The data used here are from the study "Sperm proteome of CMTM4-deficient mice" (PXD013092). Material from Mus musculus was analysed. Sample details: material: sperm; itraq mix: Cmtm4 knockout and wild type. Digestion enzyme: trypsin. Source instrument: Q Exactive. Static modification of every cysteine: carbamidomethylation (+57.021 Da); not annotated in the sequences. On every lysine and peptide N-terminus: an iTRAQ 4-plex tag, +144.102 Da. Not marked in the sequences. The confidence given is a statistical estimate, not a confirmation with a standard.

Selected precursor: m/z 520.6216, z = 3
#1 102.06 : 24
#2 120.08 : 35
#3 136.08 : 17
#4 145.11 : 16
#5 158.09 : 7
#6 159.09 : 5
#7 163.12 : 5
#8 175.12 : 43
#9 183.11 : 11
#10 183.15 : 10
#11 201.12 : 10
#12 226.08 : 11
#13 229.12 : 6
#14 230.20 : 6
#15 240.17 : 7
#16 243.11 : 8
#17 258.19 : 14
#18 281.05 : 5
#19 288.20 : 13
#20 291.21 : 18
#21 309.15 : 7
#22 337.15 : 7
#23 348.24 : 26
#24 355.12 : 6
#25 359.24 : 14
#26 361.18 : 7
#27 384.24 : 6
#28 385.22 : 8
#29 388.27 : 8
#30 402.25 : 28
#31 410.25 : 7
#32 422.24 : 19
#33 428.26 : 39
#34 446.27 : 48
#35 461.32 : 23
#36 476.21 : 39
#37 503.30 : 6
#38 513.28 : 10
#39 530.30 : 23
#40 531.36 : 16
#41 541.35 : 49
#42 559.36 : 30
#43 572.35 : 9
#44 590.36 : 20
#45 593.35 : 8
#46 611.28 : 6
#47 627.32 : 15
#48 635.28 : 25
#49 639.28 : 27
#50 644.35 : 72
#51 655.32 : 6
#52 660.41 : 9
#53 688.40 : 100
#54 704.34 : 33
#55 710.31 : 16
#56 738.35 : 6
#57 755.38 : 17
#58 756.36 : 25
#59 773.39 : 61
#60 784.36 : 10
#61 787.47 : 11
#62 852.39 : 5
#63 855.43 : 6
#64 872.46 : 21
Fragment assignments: 175.12 = y1 | 288.20 = y2 | 402.25 = y3 | 530.30 = y4 | 644.35 = y5 | 773.39 = y6 | 872.46 = y7 | 258.19 = b1 | 359.24 = b2 | 446.27 = b3 | 559.36 = b4 | 688.40 = b5 | 787.47 = b6 | 158.09 = y1-NH3 | 384.24 = y3-H2O | 385.22 = y3-NH3 | 513.28 = y4-NH3 | 627.32 = y5-NH3 | 755.38 = y6-H2O | 756.36 = y6-NH3 | 855.43 = y7-NH3 | 428.26 = b3-H2O | 541.35 = b4-H2O | 230.20 = a1 | 531.36 = a4 | 660.41 = a5 | 183.11 = int SL-H2O | 201.12 = int SL | 229.12 = int EV | 243.11 = int NQ | 102.06 = imm. E | 145.11 = whole tag
Suggested sequence: ITSLEVENQNLR - firm
Mods: only the fixed ones | Chemical formula: C63[13C]3H114N19[15N]O23 | Monoisotopic mass: 1558.8437 Da | Bonds covered: 11 of 11 | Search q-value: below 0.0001 | Protein match: Elongation factor 1-delta (Eef1d, P57776) | Taxon: Mus musculus | Measured neutral mass: 1558.843 Da | Order taken from the database: none